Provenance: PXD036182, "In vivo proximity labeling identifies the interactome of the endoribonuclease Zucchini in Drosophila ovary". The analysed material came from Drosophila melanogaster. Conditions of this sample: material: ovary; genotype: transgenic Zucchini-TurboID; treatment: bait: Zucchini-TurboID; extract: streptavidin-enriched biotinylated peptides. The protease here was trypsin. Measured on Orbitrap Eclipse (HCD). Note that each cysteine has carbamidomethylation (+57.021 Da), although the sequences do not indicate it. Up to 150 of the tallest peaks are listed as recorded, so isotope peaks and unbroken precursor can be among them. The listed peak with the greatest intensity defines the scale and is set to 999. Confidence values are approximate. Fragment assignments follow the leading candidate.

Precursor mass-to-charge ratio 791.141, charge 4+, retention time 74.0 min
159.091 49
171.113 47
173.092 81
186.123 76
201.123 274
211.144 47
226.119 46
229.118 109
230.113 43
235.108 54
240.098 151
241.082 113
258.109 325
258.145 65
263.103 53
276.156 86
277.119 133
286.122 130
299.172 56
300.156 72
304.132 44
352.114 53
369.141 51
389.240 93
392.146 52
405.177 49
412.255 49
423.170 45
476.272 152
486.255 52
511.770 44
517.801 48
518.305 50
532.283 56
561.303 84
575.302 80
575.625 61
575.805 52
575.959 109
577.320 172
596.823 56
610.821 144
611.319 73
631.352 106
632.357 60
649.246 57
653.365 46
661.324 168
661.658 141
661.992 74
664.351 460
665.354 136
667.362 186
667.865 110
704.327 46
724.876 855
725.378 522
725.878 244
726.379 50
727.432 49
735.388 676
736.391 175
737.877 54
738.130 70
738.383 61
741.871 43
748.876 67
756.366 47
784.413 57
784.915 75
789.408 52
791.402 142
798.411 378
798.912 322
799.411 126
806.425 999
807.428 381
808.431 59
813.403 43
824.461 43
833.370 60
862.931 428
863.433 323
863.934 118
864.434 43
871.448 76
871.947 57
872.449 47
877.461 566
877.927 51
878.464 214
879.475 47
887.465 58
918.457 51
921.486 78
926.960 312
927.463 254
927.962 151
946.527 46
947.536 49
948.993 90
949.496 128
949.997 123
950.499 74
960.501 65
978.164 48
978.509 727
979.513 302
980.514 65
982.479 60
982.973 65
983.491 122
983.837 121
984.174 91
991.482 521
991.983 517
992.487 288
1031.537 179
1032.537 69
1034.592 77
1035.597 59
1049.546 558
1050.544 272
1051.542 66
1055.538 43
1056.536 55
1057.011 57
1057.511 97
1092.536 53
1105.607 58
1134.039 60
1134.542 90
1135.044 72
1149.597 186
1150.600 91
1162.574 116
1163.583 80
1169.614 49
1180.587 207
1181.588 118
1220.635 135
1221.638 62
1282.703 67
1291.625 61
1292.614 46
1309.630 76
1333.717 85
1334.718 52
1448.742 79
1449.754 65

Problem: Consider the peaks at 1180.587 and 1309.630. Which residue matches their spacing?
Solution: The residue mass of glutamate (E) is 129.043, which matches the gap of 129.043.

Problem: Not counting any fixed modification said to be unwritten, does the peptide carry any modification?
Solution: The answer is no.

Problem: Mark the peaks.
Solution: 276.156 y2 +EK, 389.240 y3 +L, 476.272 y4 +S, 577.320 y5 +T, 664.351 y6 +S, 735.388 y7 +A, 806.425 y8 +A, 877.461 y9 +A, 978.509 y10 +T, 1049.546 y11 +A, 1180.587 y12 +M, 1309.630 y13 +E, 229.118 b2 +DI, 486.255 b4 +KE, 727.432 b6 +KL, 887.465 b7 +C, 1149.597 b9 +YV, 575.302 b9++, 1220.635 b10 +A, 610.821 b10++, 1333.717 b11 +L, 667.362 b11++, 1448.742 b12 +D, 724.876 b12++, 798.411 b13++ +F, 862.931 b14++ +E, 575.625 b14+++, 926.960 b15++ +Q, 991.482 b16++ +E, 661.324 b16+++, 1057.011 b17++ +M, 258.145 y2-H2O, 960.501 y10-H2O, 1031.537 y11-H2O, 1162.574 y12-H2O, 1291.625 y13-H2O, 982.479 b16-H2O++, 1134.039 b19-H2O++, 201.123 a2, 171.113 int VA, 173.092 int AT, 230.113 int AAS, 235.108 int DF-CO, 240.098 int EQ-H2O, 258.109 int EQ, 263.103 int DF, 277.119 int FE, 286.122 int MAT-H2O, 300.156 int ALD, 304.132 int MAT, 392.146 int DFE, 405.177 int FEQ, 423.170 int CYV, 575.805 b9++ iso1, 575.959 b14+++ iso1, 611.319 b10++ iso1, 661.658 b16+++ iso1, 661.992 b16+++ iso2, 665.354 y6 iso1, 667.865 b11++ iso1, 725.378 b12++ iso1, 725.878 b12++ iso2, 726.379 b12++ iso3, 736.391 y7 iso1, 798.912 b13++ iso1, 799.411 b13++ iso2, 807.428 y8 iso1, 808.431 y8 iso2, 863.433 b14++ iso1, 863.934 b14++ iso2, 864.434 b14++ iso3, 878.464 y9 iso1, 879.475 y9 iso2, 927.463 b15++ iso1, 927.962 b15++ iso2, 979.513 y10 iso1, 980.514 y10 iso2, 982.973 b16-H2O++ iso1, 991.983 b16++ iso1, 992.487 b16++ iso2, 1032.537 y11-H2O iso1, 1050.544 y11 iso1, 1051.542 y11 iso2, 1057.511 b17++ iso1, 1134.542 b19-H2O++ iso1, 1135.044 b19-H2O++ iso2, 1150.600 b9 iso1, 1163.583 y12-H2O iso1, 1181.588 y12 iso1, 1221.638 b10 iso1, 1334.718 b11 iso1, 1449.754 b12 iso1

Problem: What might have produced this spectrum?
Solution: DIKEKLCYVALDFEQEMATAAASTSLEK
Assignment confidence: firm, 99%
Close rivals: none close

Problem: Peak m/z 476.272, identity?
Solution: At m/z 476.272 the ion is y4, which denotes the last 4 residues (SLEK), charge 1+.